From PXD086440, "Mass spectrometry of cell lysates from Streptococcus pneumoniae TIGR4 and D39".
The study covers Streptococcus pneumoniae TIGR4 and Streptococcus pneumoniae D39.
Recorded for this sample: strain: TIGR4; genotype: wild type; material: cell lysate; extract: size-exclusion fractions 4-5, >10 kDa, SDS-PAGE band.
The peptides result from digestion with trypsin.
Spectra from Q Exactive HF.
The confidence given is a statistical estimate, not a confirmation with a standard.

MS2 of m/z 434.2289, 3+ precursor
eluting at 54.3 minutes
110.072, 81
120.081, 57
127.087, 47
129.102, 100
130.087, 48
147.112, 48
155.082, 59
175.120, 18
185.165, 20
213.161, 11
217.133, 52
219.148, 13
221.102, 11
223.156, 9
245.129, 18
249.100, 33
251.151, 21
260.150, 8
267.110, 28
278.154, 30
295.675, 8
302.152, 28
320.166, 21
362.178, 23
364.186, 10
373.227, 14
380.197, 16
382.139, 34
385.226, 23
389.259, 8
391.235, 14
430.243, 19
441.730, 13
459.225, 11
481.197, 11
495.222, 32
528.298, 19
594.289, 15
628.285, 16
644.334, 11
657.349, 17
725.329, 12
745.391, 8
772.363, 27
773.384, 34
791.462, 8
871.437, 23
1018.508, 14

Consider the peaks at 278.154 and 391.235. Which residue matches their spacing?
The spacing comes out at 113.081. That corresponds to leucine or isoleucine (L/I), residue mass 113.084.

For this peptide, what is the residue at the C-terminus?
Residue: lysine (K).

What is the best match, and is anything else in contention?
{"KGPFVDEHLMK": "99%"}

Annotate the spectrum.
{"Imm-H": 110.072, "Imm-F": 120.081, "y1-H2O": 129.102, "y1-NH3": 130.087, "y1": 147.112, "y2": 278.154, "int. GPF": 302.152, "y5-H2O++": 320.166, "y3-H2O": 373.227, "int. DEH": 382.139, "y3": 391.235, "b4": 430.243, "int. PFVD": 459.225, "int. DEHL": 495.222, "y4": 528.298, "b6": 644.334, "y5": 657.349, "int. PFVDEH": 725.329, "a7": 745.391, "y6": 772.363, "b7": 773.384, "y7": 871.437, "y8": 1018.508}

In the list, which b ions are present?
b4, b6 and b7.